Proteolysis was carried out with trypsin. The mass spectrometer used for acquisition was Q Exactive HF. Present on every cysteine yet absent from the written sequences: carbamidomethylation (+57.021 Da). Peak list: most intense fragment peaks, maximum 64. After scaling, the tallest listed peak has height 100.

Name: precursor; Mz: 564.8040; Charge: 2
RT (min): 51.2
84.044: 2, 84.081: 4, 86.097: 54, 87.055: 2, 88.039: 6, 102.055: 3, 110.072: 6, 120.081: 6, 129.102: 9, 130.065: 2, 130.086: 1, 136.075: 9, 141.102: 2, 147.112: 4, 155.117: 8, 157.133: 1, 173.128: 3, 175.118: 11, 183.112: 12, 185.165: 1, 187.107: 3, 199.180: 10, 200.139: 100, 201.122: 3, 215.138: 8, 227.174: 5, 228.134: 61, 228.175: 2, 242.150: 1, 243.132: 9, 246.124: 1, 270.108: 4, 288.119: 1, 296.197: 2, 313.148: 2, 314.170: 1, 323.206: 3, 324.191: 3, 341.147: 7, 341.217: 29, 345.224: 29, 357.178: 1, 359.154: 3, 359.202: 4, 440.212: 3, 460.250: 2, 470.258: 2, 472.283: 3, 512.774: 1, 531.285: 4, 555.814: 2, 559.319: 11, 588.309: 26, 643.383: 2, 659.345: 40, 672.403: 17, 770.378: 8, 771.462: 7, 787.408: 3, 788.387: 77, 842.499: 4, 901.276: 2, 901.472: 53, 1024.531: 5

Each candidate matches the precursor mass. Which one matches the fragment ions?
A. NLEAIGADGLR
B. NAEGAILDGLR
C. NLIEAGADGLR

Choose C, NLIEAGADGLR. Series b and y, matched ions: 8 for A, 3 for B and 11 for C.

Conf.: confident
Peak identities: E-H2O immonium at 84.044 | L/I immonium at 86.097 | a1 at 87.055 | D immonium at 88.039 | E immonium at 102.055 | y1 at 175.118 | int. LI-CO at 199.180 | a2 at 200.139 | int. IE-CO at 215.138 | int. LI at 227.174 | b2 at 228.134 | int. IE at 243.132 | int. IEA at 314.170 | b3-H2O at 323.206 | b3-NH3 at 324.191 | b3 at 341.217 | y3 at 345.224 | int. ADGL at 357.178 | y4 at 460.250 | b4 at 470.258 | y5 at 531.285 | y6 at 588.309 | y7 at 659.345 | y8-H2O at 770.378 | y8 at 788.387 | y9 at 901.472
Looks chimeric with: ESAAVLSLPSR (2+, m/z 565.31): b3 at 288.119 | b4 at 359.154 | y3 at 359.202 | y4 at 472.283 | y5 at 559.319 | y6 at 672.403